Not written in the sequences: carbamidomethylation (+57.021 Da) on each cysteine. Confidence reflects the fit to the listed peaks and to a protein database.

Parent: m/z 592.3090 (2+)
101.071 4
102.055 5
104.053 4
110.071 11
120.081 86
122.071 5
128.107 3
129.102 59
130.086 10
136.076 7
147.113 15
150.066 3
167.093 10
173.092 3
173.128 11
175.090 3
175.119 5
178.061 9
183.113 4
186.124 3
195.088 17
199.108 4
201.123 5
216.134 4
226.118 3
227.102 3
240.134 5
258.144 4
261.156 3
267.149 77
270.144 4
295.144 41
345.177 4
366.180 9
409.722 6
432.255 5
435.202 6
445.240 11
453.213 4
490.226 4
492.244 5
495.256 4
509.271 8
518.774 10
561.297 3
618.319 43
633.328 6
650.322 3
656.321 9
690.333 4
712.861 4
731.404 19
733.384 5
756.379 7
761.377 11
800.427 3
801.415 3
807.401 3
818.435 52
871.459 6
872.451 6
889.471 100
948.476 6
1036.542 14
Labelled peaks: 147.113 [y1] | 432.255 [y3] | 561.297 [y4] | 618.319 [y5] | 731.404 [y6] | 818.435 [y7] | 409.722 [y7 2+] | 889.471 [y8] | 445.240 [y8 2+] | 1036.542 [y9] | 518.774 [y9 2+] | 295.144 [b2] | 366.180 [b3] | 453.213 [b4] | 129.102 [y1-H2O] | 130.086 [y1-NH3] | 258.144 [y2-H2O] | 800.427 [y7-H2O] | 801.415 [y7-NH3] | 871.459 [y8-H2O] | 872.451 [y8-NH3] | 435.202 [b4-H2O] | 267.149 [a2] | 173.128 [internal SI-CO] | 183.113 [internal SI-H2O] | 201.123 [internal SI] | 102.055 [immonium E] | 120.081 [immonium F]
Best candidate: FFASIGEREK
Probability: 99%
Modifications: none; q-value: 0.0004; Protein match: Dysferlin (DYSF, O75923); Measured neutral mass: 1182.603 Da; Residues the ladder does not order: R8-E9

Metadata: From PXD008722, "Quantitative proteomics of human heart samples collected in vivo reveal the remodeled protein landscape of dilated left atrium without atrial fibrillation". Source species: Homo sapiens. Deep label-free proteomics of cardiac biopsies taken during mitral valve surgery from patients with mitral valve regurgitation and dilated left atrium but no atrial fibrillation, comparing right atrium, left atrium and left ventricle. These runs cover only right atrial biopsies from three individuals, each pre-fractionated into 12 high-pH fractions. Sample conditions: material: right atrium biopsy; clinical group: mitral valve regurgitation; fraction: 1. enzyme=trypsin. The mass spectrometer used was Q Exactive, with HCD as the fragmentation method.